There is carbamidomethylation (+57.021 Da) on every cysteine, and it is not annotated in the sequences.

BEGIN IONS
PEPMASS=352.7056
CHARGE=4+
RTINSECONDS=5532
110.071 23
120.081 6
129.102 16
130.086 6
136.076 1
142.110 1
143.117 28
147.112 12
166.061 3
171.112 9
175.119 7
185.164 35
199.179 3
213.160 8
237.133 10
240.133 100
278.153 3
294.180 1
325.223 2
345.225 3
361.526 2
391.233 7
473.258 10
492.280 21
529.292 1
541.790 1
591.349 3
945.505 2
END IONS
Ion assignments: 110.071 is imm. H, 129.102 is y1-18, 147.112 is y1, 473.258 is y8(2+), 130.086 is y1-17, 278.153 is y2, 199.179 is a2, 361.526 is y9(3+), 945.505 is y8, 541.790 is y9(2+)
Proposed peptides:
* ILVHPDKDLVMK (90%)
PTMs: none
Precursor error: -1.6 ppm
Cleavages seen: 4 of 11
Source protein: Methyl-accepting chemotaxis protein McpG (mcpG, Q88N45)
Location: 198-209
Stretches of unproven order: I1-V3, P5-V10

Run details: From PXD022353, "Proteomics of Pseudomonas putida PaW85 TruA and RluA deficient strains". In terms of species, the sample is from Pseudomonas putida KT2440. Conditions of this sample: strain: PaW85 (KT2440 isogenic); material: whole cells; genotype: rluA deletion; medium: M9 glucose + casamino acids; time: mid-log phase. Peptides were generated by digestion with trypsin. For these measurements the instrument was LTQ Orbitrap XL.